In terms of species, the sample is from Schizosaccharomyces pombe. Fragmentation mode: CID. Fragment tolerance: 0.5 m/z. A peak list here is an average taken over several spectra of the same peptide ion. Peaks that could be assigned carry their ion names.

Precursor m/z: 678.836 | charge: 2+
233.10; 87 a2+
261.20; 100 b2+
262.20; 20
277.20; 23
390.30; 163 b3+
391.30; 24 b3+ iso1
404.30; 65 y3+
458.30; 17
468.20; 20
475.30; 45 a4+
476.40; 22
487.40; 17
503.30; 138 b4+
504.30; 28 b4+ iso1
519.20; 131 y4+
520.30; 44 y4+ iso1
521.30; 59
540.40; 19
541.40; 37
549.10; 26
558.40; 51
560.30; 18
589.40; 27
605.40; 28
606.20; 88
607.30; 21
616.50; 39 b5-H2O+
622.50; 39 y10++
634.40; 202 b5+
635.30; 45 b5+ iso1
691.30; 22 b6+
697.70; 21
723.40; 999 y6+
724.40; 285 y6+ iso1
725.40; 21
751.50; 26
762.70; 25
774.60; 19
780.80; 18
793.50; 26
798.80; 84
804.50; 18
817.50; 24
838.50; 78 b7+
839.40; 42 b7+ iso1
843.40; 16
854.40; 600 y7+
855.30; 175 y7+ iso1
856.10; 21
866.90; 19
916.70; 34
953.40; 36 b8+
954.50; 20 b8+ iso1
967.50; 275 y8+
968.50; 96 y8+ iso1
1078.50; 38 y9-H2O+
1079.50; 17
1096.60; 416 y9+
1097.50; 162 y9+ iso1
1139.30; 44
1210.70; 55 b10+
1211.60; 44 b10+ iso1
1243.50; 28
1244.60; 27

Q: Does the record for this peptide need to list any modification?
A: Negative.

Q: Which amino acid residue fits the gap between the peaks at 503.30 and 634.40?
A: Subtraction gives 131.10, which matches the residue mass of methionine (M) (131.04).

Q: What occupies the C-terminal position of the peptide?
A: The residue is lysine (K).

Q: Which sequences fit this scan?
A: IFELMGFDWAK (99%)

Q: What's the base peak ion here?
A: That peak, m/z 723.40, is y6+: the last 6 residues (GFDWAK), charge 1+.